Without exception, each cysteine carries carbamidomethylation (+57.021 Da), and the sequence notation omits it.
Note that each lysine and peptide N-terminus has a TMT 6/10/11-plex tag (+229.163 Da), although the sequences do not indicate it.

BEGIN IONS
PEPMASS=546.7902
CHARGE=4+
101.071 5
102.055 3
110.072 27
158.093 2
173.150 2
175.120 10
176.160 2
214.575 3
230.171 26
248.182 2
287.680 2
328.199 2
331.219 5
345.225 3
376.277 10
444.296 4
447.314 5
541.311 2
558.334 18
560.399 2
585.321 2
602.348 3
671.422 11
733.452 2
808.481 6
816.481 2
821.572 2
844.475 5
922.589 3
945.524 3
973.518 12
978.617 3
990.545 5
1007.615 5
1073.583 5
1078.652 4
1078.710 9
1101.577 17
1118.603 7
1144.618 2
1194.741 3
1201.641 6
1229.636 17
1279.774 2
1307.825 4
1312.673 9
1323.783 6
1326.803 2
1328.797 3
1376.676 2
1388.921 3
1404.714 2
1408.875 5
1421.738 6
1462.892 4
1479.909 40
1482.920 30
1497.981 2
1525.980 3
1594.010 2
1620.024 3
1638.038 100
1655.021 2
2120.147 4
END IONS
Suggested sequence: RSELEEQQM(ox)HLNVGLR
Chance of being right: 99%
Competing matches: none
Modified residues: oxidation on M9; Matched intensity: 40%; Cleavages seen: 11 of 15; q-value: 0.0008; Organism: Homo sapiens; Precursor neutral mass: 2183.132 Da; Order taken from the database: R1-E3, L4-E5, G14-L15
Marked peaks:
mz,ion
110.072,imm H
230.171,tag ion
558.334,y5
1101.577,b7
1229.636,b8
973.518,b6
671.422,y6
175.120,y1
1312.673,b9-CH4SO
1201.641,a8
808.481,y7
844.475,b5
101.071,imm Q
1073.583,a7
444.296,y4
345.225,y3
945.524,a6
102.055,imm E
602.348,b3
158.093,y1-NH3
585.321,b3-NH3
1376.676,b9
328.199,y3-NH3
541.311,y5-NH3
816.481,a5

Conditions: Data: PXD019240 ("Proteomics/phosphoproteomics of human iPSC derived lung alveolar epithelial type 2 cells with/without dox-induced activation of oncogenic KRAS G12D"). Organism(s): Homo sapiens. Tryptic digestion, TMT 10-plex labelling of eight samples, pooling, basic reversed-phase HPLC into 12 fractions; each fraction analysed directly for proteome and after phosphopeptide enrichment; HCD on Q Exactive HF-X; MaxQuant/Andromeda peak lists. Peptides were generated by digestion with trypsin. The instrument was Q Exactive HF-X. Fragments with a clear isotope pattern were recalculated as singly charged ions.